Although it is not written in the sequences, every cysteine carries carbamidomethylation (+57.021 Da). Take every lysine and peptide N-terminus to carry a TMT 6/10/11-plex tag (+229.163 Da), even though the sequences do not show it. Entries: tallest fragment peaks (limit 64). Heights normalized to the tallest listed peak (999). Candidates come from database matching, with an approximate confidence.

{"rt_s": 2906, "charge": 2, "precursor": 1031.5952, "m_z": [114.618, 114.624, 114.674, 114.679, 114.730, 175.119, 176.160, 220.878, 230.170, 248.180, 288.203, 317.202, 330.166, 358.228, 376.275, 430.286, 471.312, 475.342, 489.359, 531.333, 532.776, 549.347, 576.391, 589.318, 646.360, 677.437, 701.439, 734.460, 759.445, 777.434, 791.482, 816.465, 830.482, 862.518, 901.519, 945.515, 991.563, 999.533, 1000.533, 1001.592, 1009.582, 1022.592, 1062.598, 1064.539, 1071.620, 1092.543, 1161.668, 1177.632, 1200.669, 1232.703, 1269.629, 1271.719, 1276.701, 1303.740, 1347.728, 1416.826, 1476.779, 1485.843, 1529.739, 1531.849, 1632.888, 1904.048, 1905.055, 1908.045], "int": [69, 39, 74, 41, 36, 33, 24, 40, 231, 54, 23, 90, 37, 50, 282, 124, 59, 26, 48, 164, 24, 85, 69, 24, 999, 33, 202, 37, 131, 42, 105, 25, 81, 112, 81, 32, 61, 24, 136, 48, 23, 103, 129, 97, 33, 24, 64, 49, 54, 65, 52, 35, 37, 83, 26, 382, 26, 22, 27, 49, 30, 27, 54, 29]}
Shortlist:
1. SLTN(deam)LAAVAEAGGTSLK (secure)
Chemical formula: C84[13C]8H158N20[15N]2O30; Calculated mass: 2061.1723 Da; Precursor error: +1.7 ppm; Backbone bonds with an ion: 16 of 16; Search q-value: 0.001
Assigned peaks: 230.170 (cleaved tag); 317.202 (b1); 330.166 (int(LTN(deam))); 376.275 (y1); 430.286 (b2); 489.359 (y2); 531.333 (b3); 576.391 (y3); 646.360 (b4); 677.437 (y4); 734.460 (y5); 759.445 (b5); 791.482 (y6); 830.482 (b6); 862.518 (y7); 901.519 (b7); 991.563 (y8); 1022.592 (precursor-H2O++); 1062.598 (y9); 1071.620 (b9); 1161.668 (y10); 1200.669 (b10); 1232.703 (y11); 1303.740 (y12); 1416.826 (y13); 1531.849 (y14); 1632.888 (y15)

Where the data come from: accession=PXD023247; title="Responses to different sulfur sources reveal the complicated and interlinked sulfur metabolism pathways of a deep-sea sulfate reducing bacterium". The biological source of the sample is Oceanidesulfovibrio marinus. Protease used: trypsin. Fragmentation by HCD; spectra measured on Q Exactive Plus.